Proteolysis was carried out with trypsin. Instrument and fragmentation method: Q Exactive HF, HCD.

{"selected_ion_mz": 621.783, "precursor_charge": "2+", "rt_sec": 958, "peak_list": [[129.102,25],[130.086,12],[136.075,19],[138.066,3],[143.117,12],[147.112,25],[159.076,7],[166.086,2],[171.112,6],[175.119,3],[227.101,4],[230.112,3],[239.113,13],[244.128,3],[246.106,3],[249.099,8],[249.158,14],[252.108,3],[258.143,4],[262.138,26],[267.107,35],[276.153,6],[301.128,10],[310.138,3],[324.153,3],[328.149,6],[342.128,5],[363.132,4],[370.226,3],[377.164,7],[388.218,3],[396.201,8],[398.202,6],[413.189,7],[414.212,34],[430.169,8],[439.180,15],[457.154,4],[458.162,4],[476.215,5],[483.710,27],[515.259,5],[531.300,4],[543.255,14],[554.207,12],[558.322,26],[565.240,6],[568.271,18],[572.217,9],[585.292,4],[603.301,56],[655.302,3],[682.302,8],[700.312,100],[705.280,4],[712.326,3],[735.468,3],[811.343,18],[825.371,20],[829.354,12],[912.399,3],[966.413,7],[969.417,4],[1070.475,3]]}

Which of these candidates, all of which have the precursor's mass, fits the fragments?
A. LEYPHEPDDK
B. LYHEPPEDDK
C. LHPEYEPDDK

LYHEPPEDDK, option B.

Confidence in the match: high
Explained peaks: {"129.102": "y1-H2O", "130.086": "y1-NH3", "136.075": "Imm-Y", "147.112": "y1", "227.101": "int EP", "239.113": "int HE-CO", "244.128": "y2-H2O", "249.099": "int HE-H2O", "249.158": "a2", "262.138": "y2", "267.107": "int HE", "301.128": "int YH", "324.153": "int EPP", "342.128": "int PED", "377.164": "y3", "396.201": "b3-H2O", "414.212": "b3", "430.169": "int YHE", "439.180": "int PPED", "457.154": "int PEDD", "483.710": "y8(2+)", "515.259": "a4", "543.255": "b4", "554.207": "int PPEDD", "565.240": "y9(2+)", "682.302": "y6-H2O", "700.312": "y6", "811.343": "y7-H2O", "829.354": "y7", "966.413": "y8"}